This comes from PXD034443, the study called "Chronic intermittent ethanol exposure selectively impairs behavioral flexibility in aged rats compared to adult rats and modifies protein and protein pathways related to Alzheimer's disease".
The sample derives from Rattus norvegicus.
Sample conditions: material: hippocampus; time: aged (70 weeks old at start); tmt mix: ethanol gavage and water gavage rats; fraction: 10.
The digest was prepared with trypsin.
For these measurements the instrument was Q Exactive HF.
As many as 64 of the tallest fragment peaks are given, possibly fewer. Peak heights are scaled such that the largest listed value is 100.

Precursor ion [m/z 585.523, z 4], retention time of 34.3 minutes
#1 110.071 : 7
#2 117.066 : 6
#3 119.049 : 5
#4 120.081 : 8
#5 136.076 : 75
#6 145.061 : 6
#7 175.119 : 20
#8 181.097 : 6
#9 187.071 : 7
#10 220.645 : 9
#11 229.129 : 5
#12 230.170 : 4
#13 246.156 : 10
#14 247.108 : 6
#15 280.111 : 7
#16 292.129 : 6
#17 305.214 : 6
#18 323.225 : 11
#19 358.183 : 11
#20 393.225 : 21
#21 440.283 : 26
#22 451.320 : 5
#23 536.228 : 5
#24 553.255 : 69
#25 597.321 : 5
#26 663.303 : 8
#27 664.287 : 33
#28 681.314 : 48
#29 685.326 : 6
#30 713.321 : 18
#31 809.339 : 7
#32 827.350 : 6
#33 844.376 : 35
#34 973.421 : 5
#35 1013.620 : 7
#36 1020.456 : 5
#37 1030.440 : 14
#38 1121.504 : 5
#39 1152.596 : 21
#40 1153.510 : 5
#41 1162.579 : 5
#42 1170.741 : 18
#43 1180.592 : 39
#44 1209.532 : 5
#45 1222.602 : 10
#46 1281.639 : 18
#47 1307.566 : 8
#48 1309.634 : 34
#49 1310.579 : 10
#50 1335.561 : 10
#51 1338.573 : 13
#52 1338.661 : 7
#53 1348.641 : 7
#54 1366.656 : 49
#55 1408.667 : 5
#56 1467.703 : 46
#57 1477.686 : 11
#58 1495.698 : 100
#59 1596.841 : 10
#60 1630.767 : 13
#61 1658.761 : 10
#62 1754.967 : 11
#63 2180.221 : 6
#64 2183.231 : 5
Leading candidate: [+304.2071]-SGGRPEEYEGEYQC[+57.0215]FAR
Assignment confidence: 99%
Other contenders: nothing close
Modifications: a TMTpro tag on the N-terminus and carbamidomethylation on C14
Elemental formula: C94[13C]7H148N26[15N]2O34S
From protein: Neurofascin (Nfasc, P97685)
Position in protein: 105-121
Taxon: Rattus norvegicus
Order not fixed by the main ion series: S1-Y8
Fragment ions: 1495.698 = b11; 136.076 = Y immonium; 553.255 = y4; 1366.656 = b10; 681.314 = y5; 1467.703 = a11; 1180.592 = b8; 844.376 = y6; 1309.634 = b9; 664.287 = y5-NH3; 393.225 = y3; 1152.596 = a8; 175.119 = y1; 1281.639 = a9; 1030.440 = y8; 1630.767 = a12; 1477.686 = b11-H2O; 246.156 = y2; 1658.761 = b12; 120.081 = F immonium; 1338.661 = a10; 1348.641 = b10-H2O; 187.071 = internal EG; 827.350 = y6-NH3; 292.129 = internal YQ; 305.214 = whole tag; 536.228 = y4-NH3; 973.421 = y7; 1162.579 = b8-H2O; 229.129 = y2-NH3